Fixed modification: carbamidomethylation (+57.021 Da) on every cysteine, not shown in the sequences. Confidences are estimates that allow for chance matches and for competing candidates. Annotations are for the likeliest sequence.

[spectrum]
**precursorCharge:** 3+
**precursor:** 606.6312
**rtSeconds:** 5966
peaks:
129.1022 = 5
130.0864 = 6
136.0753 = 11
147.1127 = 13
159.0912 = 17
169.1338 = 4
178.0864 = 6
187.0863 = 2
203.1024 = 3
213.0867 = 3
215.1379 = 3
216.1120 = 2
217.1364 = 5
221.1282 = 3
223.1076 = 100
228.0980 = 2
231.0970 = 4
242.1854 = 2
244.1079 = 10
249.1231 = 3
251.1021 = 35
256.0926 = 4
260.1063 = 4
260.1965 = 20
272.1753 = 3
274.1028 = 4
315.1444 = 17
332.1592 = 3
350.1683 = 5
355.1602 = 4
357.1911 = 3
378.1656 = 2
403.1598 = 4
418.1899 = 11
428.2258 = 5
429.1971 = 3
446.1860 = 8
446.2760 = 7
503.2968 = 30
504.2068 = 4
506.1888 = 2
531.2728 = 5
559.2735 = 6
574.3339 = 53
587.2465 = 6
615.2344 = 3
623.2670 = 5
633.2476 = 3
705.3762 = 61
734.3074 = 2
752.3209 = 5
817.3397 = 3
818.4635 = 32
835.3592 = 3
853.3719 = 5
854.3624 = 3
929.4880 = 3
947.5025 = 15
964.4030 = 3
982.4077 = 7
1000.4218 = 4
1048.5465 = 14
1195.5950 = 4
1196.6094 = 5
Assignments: 147.11 [y1+ +K] | 260.20 [y2+ +I] | 446.28 [y3+ +W] | 503.30 [y4+ +G] | 574.33 [y5+ +A] | 705.38 [y6+ +M] | 818.46 [y7+ +L] | 947.50 [y8+ +E] | 1048.55 [y9+ +T] | 251.10 [b2+ +SY] | 350.17 [b3+ +V] | 623.27 [b6+ +DGT] | 1000.42 [b9+ +FTE] | 129.10 [y1-H2O+] | 130.09 [y1-NH3+] | 242.19 [y2-H2O+] | 929.49 [y8-H2O+] | 332.16 [b3-H2O+] | 504.21 [b5-H2O+] | 752.32 [b7-H2O+] | 853.37 [b8-H2O+] | 982.41 [b9-H2O+] | 223.11 [a2+] | 203.10 [int(TE-CO)] | 213.09 [int(TE-H2O)] | 216.11 [int(GW-CO)] | 221.13 [int(TF-CO)] | 231.10 [int(TE)] | 244.11 [int(GW)] | 249.12 [int(TF)] | 256.09 [int(DGT-H2O)] | 260.11 [int(MAG)] | 274.10 [int(DGT)] | 315.14 [int(AGW)] | 357.19 [int(GWI)] | 378.17 [int(YVD)] | 428.23 [int(AGWI)] | 446.19 [int(MAGW)] | 136.08 [Imm-Y] | 159.09 [Imm-W]
Sequences that fit:
- SYVDGTFTELMAGWIK (prob. 99%)
Chemical formula: C84H124N18O25S
Precursor error: +0.7 ppm
Explained intensity: 85%
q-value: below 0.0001
Precursor neutral mass: 1816.872 Da
Order not shown by the fragments: S1-Y2, D4-T6

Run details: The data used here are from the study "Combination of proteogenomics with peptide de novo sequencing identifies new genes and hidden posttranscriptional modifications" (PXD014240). Source species: Sordaria macrospora. Sample conditions: strain: R19027 (wild type); genotype: wild type; genome: PRJNA391581; material: mycelium; time: 7 days; medium: BMM liquid medium; method: trypsin digestion, pH 8. Proteins were proteolysed with trypsin.